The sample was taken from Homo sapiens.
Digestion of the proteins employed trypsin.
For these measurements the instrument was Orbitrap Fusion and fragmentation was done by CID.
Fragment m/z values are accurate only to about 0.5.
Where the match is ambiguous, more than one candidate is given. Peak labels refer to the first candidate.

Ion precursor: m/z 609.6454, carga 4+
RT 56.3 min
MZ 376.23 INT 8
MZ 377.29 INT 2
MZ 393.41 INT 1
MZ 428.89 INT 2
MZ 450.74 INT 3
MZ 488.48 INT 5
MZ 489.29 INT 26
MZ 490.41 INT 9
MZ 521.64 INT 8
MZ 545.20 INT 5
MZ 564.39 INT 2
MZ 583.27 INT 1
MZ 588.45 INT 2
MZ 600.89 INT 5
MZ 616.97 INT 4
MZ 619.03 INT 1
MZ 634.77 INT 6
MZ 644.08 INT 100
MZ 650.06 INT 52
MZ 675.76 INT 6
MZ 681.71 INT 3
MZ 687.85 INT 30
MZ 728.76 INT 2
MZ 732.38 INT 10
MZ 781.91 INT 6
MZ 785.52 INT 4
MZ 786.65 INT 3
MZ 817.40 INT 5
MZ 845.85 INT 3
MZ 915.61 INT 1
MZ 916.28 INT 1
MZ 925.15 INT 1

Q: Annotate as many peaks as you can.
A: 489.29 [y2+]; 732.38 [b9++]; 490.41 [y2+ isotope]; 376.23 [y1+]; 785.52 [y6-H2O+]; 845.85 [b12++]; 786.65 [y6-H2O+ isotope]; 377.29 [y1+ isotope]

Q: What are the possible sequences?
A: (+229.16)-DLK(+229.16)PPNLLLVAGGTVLK(+229.16)
Posterior probability: 99%

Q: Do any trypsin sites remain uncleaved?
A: No, none.